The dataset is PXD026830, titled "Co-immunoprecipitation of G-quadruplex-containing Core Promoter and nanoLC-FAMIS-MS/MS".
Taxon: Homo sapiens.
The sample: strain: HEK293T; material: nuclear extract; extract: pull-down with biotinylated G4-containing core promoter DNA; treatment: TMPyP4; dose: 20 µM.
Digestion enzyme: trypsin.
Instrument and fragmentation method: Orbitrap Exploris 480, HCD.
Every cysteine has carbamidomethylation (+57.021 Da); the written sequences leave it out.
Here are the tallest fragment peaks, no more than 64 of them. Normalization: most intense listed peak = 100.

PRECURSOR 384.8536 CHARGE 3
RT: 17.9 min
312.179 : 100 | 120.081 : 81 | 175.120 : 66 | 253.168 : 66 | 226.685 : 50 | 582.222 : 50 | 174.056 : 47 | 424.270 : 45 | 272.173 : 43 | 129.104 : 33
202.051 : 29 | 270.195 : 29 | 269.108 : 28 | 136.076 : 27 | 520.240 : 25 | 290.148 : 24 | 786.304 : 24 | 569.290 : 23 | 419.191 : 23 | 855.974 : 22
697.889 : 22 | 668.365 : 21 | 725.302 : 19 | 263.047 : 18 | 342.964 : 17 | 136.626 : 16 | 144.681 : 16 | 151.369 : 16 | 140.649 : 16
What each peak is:
175.120: y1
290.148: y2
419.191: y3
582.222: y4
520.240: y8^2+
270.195: b2
424.270: b4
253.168: b2-17
120.081: F immonium
Putative peptide: LRPGFM[Dioxidation]EDR
Confidence: 90%
Modifications: dioxidation on M6
Calculated monoisotopic mass: 1151.5393 Da
Explained intensity: 41%
Species: Homo sapiens
Precursor neutral mass: 1151.539 Da
Order taken from the database: P3-G4